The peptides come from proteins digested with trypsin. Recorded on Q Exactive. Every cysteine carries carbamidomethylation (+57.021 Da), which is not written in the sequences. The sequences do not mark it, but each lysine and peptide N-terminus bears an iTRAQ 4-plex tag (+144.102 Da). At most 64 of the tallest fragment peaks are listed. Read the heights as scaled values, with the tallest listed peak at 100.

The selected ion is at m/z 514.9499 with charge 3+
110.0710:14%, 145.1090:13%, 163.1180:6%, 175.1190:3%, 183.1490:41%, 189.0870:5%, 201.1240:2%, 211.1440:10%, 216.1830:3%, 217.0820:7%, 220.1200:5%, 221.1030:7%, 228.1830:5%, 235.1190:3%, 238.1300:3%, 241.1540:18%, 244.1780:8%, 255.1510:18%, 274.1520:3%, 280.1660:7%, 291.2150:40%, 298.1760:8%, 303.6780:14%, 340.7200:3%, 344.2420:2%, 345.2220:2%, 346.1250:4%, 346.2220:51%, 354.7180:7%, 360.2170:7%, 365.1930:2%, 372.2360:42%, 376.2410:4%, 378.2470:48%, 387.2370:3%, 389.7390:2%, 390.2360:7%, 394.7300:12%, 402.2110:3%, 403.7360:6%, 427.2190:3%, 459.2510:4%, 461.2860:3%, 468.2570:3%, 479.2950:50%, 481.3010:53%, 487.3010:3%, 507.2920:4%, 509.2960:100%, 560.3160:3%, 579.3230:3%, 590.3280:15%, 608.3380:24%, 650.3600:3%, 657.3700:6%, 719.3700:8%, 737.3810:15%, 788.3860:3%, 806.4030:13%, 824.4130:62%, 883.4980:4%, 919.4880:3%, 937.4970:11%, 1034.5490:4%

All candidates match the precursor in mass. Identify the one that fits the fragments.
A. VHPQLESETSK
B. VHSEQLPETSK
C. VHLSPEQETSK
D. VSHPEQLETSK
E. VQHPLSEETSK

E, that is, VQHPLSEETSK. The b and y ion matches total 10 for A, 6 for B, 6 for C, 6 for D and 16 for E.

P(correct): 99%
Peaks accounted for: 110.0710: Imm-H; 145.1090: tag ion; 183.1490: internal-PL-CO; 189.0870: internal-TS; 201.1240: internal-LS; 211.1440: internal-PL; 216.1830: a1; 217.0820: internal-SE; 235.1190: internal-HP; 244.1780: b1; 255.1510: b3^2; 280.1660: internal-PLS-H2O; 291.2150: y1; 298.1760: internal-PLS; 303.6780: b4^2; 344.2420: a2; 346.1250: internal-SEE; 360.2170: b5^2; 372.2360: b2; 378.2470: y2; 394.7300: b6-H2O^2; 403.7360: b6^2; 427.2190: internal-PLSE; 459.2510: b7-H2O^2; 461.2860: y3-H2O; 468.2570: b7^2; 479.2950: y3; 481.3010: a3; 509.2960: b3; 590.3280: y4-H2O; 608.3380: y4; 719.3700: y5-H2O; 737.3810: y5; 806.4030: y6-H2O; 824.4130: y6; 919.4880: y7-H2O; 937.4970: y7; 1034.5490: y8